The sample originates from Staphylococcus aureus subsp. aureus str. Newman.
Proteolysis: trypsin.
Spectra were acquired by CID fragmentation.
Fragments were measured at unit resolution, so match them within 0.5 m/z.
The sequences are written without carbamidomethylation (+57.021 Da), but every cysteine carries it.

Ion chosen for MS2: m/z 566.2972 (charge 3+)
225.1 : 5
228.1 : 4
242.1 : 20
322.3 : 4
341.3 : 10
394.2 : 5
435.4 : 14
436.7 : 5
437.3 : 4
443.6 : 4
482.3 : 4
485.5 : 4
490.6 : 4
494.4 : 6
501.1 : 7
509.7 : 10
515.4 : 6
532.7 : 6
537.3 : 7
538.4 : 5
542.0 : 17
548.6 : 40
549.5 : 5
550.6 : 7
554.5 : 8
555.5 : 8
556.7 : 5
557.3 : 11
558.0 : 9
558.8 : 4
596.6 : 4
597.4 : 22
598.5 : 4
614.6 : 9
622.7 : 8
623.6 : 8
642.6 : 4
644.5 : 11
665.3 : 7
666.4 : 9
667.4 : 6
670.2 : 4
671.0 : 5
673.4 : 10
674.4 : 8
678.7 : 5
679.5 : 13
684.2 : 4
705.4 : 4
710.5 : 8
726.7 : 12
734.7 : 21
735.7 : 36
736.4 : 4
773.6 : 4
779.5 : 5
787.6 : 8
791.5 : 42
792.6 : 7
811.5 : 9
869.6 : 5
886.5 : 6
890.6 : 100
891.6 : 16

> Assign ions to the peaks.
228.1 is b(2), 482.3 is y(5), 542.0 is b(10)-H2O++, 597.4 is y(6), 598.5 is y(6) 13C, 679.5 is b(13)++, 710.5 is y(7), 735.7 is y(14)++, 787.6 is b(7), 791.5 is y(15)++, 811.5 is y(8), 886.5 is b(8)

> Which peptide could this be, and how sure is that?
NISNNMLVTIDAAQGK[Label:13C(6)15N(2)] (prob. 99%)